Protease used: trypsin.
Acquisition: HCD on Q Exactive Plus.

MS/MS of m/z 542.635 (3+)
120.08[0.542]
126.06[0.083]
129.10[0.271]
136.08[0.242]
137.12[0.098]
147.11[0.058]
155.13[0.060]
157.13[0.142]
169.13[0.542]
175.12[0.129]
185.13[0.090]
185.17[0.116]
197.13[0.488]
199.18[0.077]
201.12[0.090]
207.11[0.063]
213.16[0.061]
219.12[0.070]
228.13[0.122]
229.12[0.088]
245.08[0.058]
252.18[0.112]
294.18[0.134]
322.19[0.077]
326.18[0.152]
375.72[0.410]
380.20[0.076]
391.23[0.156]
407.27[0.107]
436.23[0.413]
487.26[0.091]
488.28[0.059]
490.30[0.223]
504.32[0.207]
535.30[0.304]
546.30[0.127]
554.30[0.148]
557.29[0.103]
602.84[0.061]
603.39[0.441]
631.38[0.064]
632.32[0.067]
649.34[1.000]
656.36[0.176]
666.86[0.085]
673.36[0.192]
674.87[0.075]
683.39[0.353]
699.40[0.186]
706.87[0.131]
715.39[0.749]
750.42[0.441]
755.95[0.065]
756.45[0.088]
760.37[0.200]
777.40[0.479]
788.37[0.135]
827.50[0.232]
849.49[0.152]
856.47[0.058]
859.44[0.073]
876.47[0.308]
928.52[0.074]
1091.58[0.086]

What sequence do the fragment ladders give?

The 3+ precursor ion, m/z 542.635, has neutral mass 1624.883 Da.

Beginning at water plus a proton (19.018), read the y ions from the C-terminus:
y1 175.12: +156.10 = R
y2 322.19: +147.07 = F
y3 436.23: +114.04 = N
y4 535.30: +99.07 = V
y5 649.34: +114.04 = N
y6 777.40: +128.06 = Q
y7 876.47: +99.07 = V
Intact peptide (MH+) less the final y ion: 749.42 = residues left unassigned

b series from the N-terminal end, starting value H+ (1.007):
b2 197.13: +196.12 = possibly P + V (order not shown)
b3 294.18: +97.05 = P
b4 391.23: +97.05 = P
b5 490.30: +99.07 = V
b6 603.39: +113.09 = L/I
b7 750.42: +147.03 = M(+15.99)
b8 849.49: +99.07 = V
b10 1091.58: +242.09 = possibly N + Q (order not shown)

So far the sequence reads {196.12}PPVLM(+15.99)VQNVNFR, with masses in place of the unread parts. I and L are not distinguished.

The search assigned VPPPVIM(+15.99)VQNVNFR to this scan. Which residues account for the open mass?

VP accounts for the 196.12 gap (calc. 196.121).
The peptide's calculated mass is 1624.876 Da.

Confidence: 0.90
Not ruled out: PVPPVIM(+15.99)VQNVNFR - 0.05
Ions assigned, taking the likeliest candidate:
- 649.34: y5
- 715.39: y12^2+
- 169.13: a2
- 120.08: Imm-F
- 197.13: b2
- 777.40: y6
- 603.39: b6
- 750.42: b7
- 436.23: y3
- 683.39: y12-CH4SO^2+
- 876.47: y7
- 535.30: y4
- 490.30: b5
- 504.32: internal PPPVI
- 760.37: y6-NH3
- 391.23: b4
- 849.49: b8
- 554.30: internal PPVIM(+15.99)
- 294.18: b3
- 706.87: y12-NH3^2+
- 175.12: y1
- 228.13: internal VQ
- 185.17: internal VI-CO
- 407.27: internal PPVI
- 1091.58: b10
- 666.86: y11^2+
- 322.19: y2
- 859.44: y7-NH3
- 632.32: y5-NH3
- 213.16: internal VI